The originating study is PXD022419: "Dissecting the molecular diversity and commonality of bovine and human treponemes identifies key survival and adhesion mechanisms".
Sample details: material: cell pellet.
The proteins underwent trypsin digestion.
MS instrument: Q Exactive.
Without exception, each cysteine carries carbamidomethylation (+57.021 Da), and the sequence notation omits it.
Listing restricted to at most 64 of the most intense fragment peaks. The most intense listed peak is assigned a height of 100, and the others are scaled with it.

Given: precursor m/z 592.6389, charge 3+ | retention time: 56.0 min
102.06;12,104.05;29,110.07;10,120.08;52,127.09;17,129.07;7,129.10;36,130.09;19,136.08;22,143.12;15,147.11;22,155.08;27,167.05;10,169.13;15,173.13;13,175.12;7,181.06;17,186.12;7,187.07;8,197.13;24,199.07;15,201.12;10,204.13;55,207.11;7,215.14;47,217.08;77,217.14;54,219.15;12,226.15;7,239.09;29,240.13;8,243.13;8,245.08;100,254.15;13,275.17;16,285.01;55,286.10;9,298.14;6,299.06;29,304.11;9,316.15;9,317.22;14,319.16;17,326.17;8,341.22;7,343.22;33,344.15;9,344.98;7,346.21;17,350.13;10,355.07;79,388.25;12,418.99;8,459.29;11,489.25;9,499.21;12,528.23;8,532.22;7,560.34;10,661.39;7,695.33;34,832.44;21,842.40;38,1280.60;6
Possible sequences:
1) EITDSLDAVGNTTAAIGK, probability 99%
Modifications: none; Explained intensity: 22%; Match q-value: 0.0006; Protein match: Putative K(+)-stimulated pyrophosphate-energized sodium pump (hppA, A0AA87NN75); Measured neutral mass: 1774.895 Da; Stretches of unproven order: E1-I2, T3-V9, G10-N11
Marked peaks:
mz,ion
147.11,y1
204.13,y2
317.22,y3
388.25,y4
459.29,y5
560.34,y6
661.39,y7
832.44,y9
243.13,b2
129.10,y1-H2O
130.09,y1-NH3
186.12,y2-H2O
326.17,b3-H2O
528.23,b5-H2O
102.06,a1
215.14,a2
Probable second peptide in the scan: DEVFSFDAAGK, charge 2, m/z 593.27; its peaks: b2 245.08, y3 275.17, b3 344.15, y4 346.21, y7 695.33, y8 842.40